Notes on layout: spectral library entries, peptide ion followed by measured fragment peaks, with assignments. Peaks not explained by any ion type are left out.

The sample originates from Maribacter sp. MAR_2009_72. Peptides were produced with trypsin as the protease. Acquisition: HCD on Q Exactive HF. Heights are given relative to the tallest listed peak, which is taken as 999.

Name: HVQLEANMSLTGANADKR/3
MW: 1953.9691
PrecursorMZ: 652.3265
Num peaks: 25
158.092 166 y1-NH3
175.118 441 y1
209.140 248 a2
237.131 240 b2
257.124 237 internal ANA
303.213 567 y2
396.703 121 b7^2+
416.715 160 y8^2+
496.734 92 b9-H2O^2+
505.737 105 b9^2+
506.241 133 b9^2+ iso1
603.322 139 y5
607.316 215 b5
612.806 91 b11^2+
674.357 165 y6
678.350 153 b6
731.377 554 y7
792.400 604 b7
832.436 999 y8
923.443 144 b8
945.508 278 y9
992.469 329 b9-H2O
993.444 105 b9-NH3
1010.463 229 b9
1032.541 294 y10
ID confidence: fairly high

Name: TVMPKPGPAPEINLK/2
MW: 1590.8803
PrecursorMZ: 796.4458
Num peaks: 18
129.102 571 y1-H2O
130.086 112 y1-NH3
147.112 121 y1
173.127 240 a2
201.122 424 b2
260.196 59 y2
283.175 54 internal KPG
332.161 70 b3
357.192 204 internal MPK
396.206 71 b8-NH3^2+
487.323 75 y4
518.291 224 y10^2+
630.854 191 y12^2+
713.412 174 y6
881.500 95 y8
938.513 109 y9
1035.580 999 y10
1260.727 328 y12
ID confidence: high

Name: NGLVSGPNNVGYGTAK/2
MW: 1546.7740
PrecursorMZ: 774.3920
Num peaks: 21
129.102 102 y1-H2O
147.113 73 y1
155.080 51 internal GP
172.071 385 b2
218.150 55 y2
257.160 171 a3
268.128 86 b3-NH3
285.155 999 b3
376.217 105 y4
539.275 98 y5
596.303 271 y6
688.857 59 y14^2+
695.368 84 y7
765.391 98 precursor-H2O^2+
809.400 68 y8
1020.505 243 y10
1077.534 303 y11
1146.570 104 y12-H2O
1147.551 90 y12-NH3
1164.565 715 y12
1263.623 268 y13
ID confidence: high